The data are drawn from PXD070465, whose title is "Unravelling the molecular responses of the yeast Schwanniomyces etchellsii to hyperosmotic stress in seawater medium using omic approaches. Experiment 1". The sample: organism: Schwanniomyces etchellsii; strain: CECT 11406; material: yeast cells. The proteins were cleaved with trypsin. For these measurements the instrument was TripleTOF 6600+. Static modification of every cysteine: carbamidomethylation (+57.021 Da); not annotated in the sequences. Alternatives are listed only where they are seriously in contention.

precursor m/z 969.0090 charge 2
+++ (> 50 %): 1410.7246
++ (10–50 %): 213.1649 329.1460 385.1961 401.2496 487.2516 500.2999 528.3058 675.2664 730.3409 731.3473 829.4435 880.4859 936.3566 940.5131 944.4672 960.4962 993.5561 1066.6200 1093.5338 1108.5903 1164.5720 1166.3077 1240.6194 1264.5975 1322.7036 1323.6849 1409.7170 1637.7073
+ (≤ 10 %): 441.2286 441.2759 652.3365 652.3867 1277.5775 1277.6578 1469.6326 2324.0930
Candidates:
  VLTDVSDVDISTEFLGVK, high, 90%
Modifications: none
Chemical formula: C86H141N19O31
Monoisotopic mass: 1936.0041 Da
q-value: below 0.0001
Stretches of unproven order: V1-L2, T3-V5, D7-V8, S11-K18
Assigned peaks: 213.1649 [b2]; 528.3058 [b5]; 829.4435 [b8]; 880.4859 [y8]; 944.4672 [b9]; 960.4962 [precursor-NH3^2]; 993.5561 [y9]; 1108.5903 [y10]; 1322.7036 [y12]; 1409.7170 [y13]